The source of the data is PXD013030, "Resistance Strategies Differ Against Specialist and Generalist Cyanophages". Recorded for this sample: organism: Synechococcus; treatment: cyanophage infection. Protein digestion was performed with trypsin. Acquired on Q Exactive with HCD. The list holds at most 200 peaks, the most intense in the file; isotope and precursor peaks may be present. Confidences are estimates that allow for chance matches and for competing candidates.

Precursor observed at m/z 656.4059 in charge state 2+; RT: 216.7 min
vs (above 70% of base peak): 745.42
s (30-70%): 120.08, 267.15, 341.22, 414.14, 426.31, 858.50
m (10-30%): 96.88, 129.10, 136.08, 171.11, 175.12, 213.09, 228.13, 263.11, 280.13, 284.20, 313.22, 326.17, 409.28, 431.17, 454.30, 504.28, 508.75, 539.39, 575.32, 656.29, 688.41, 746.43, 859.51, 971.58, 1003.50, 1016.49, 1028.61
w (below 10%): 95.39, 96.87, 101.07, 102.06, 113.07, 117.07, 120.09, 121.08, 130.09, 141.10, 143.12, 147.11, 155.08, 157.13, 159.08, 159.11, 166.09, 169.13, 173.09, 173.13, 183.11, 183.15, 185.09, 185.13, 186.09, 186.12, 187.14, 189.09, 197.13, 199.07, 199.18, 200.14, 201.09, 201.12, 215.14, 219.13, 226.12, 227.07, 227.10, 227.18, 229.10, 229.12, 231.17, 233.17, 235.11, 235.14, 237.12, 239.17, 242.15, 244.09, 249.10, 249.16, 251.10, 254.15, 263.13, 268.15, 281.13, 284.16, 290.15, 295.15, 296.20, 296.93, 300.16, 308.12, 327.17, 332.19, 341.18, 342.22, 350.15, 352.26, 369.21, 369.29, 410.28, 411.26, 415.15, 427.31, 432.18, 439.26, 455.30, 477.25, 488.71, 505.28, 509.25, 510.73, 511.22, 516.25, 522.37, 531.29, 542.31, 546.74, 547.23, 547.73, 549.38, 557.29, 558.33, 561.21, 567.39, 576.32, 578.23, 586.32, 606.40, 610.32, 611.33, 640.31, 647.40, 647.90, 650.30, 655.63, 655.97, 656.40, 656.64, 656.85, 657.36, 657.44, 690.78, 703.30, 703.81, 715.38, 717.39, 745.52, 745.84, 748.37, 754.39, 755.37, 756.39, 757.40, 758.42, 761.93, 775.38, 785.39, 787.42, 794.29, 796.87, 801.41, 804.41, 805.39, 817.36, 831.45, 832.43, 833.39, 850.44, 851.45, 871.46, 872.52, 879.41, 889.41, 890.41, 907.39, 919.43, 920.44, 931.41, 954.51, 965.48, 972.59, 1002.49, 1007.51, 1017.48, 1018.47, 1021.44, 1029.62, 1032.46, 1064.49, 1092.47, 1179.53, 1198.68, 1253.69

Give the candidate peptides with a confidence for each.
- LGLGLLGIATLDR	0.99

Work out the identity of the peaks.
a2+ at 143.12, b2+ at 171.11, y1+ at 175.12, internal GLG at 228.13, internal GIA at 242.15, b3+ at 284.20, y2+ at 290.15, a4+ at 313.22, b4+ at 341.22, b4+ 13C at 342.22, a5+ at 426.31, a5+ 13C at 427.31, b5+ at 454.30, b5+ 13C at 455.30, y4+ at 504.28, y4+ 13C at 505.28, a6+ at 539.39, b6-H2O+ at 549.38, b6+ at 567.39, y5+ at 575.32, y5+ 13C at 576.32, b7-H2O+ at 606.40, precursor-H2O++ at 647.40, precursor-H2O++ 13C at 647.90, y6+ at 688.41, y7+ at 745.42, y7+ 13C at 746.43, y8+ at 858.50, y8+ 13C at 859.51, y9+ at 971.58, y9+ 13C at 972.59, y10+ at 1028.61, y10+ 13C at 1029.62

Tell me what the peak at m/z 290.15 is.
The ion at m/z 290.15 is y2+, corresponding to the last 2 residues (DR), charge 1+.

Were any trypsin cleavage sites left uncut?
None present.

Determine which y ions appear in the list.
y1, y2, y4, y5, y6, y7, y8, y9 and y10.